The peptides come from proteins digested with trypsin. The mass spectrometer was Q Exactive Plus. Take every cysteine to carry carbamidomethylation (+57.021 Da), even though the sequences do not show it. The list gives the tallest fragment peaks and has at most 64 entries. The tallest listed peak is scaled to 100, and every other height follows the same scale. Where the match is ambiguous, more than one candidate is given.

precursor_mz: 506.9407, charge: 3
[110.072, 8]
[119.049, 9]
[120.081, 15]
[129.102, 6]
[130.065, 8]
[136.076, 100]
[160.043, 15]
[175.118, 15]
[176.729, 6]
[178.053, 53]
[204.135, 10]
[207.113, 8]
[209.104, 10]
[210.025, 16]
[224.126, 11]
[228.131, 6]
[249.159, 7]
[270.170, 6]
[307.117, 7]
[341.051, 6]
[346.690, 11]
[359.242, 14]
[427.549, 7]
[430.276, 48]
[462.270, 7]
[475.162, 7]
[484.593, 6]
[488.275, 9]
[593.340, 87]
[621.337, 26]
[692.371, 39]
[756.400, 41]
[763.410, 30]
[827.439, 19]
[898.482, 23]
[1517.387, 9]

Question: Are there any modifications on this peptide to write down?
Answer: Modifications to report: none.

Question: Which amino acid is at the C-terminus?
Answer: R, that is, arginine.

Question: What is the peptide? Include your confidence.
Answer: HALEGIAAYYAALR, 0.99

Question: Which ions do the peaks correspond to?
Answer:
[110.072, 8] [imm. H]
[119.049, 9] [?]
[120.081, 15] [?]
[129.102, 6] [?]
[130.065, 8] [?]
[136.076, 100] [imm. Y]
[160.043, 15] [?]
[175.118, 15] [y1]
[176.729, 6] [?]
[178.053, 53] [?]
[204.135, 10] [?]
[207.113, 8] [?]
[209.104, 10] [b2]
[210.025, 16] [?]
[224.126, 11] [?]
[228.131, 6] [?]
[249.159, 7] [?]
[270.170, 6] [?]
[307.117, 7] [?]
[341.051, 6] [?]
[346.690, 11] [b7++]
[359.242, 14] [y3]
[427.549, 7] [?]
[430.276, 48] [y4]
[462.270, 7] [?]
[475.162, 7] [?]
[484.593, 6] [?]
[488.275, 9] [?]
[593.340, 87] [y5]
[621.337, 26] [b6]
[692.371, 39] [b7]
[756.400, 41] [y6]
[763.410, 30] [b8]
[827.439, 19] [y7]
[898.482, 23] [y8]
[1517.387, 9] [?]

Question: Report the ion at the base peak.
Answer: It is imm. Y at m/z 136.076: the immonium ion of tyrosine.

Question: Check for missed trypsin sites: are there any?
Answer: None present.

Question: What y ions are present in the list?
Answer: y1, y3, y4, y5, y6, y7 and y8.

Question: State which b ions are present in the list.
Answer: b2, b6, b7 and b8.